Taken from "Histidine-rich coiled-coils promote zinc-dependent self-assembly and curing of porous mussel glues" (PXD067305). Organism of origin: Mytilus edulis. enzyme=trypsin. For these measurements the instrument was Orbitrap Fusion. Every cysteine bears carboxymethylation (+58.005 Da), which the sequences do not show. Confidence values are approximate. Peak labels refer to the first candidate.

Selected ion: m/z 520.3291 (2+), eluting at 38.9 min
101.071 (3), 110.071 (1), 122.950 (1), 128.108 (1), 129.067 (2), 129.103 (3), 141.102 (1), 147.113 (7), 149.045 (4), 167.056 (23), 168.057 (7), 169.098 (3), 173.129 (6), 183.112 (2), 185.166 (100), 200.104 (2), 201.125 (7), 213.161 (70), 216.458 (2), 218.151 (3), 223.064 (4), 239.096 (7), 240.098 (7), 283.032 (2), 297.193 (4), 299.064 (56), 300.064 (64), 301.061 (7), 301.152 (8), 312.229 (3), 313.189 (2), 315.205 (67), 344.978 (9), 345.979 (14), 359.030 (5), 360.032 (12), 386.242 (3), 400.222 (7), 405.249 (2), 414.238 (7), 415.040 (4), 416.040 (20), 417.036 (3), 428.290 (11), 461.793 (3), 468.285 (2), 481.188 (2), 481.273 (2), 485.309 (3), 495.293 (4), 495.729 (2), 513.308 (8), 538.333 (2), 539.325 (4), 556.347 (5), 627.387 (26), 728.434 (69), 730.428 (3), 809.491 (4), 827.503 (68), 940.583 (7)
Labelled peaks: 147.11 y1; 218.15 y2; 315.21 y3; 428.29 y4; 556.35 y5; 627.39 y6; 728.43 y7; 827.50 y8; 940.58 y9; 213.16 b2; 312.23 b3; 129.10 y1-18; 201.13 y2-17; 297.19 y3-18; 539.33 y5-17; 809.49 y8-18; 405.25 y8-18^2+; 461.79 y9-18^2+; 185.17 a2; 141.10 int(PA-28); 169.10 int(PA); 200.10 int(AQ); 301.15 int(TAQ); 313.19 int(AQL); 400.22 int(VTAQ); 414.24 int(TAQL); 101.07 immonium Q
Interpretation: VLVTAQLPAK
Conf.: secure, 99%
Mods: none; Chemical formula: C48H86N12O13; Precursor error: -0.1 ppm; Share of listed intensity explained: 63%; Backbone bonds with an ion: 9 of 9; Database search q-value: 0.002; Protein: Transglutaminase-like domain-containing protein (MEDL_2369, A0A8S3PUC9); Position in protein: 429-438; Taxon: Mytilus edulis; Neutral mass: 1038.644 Da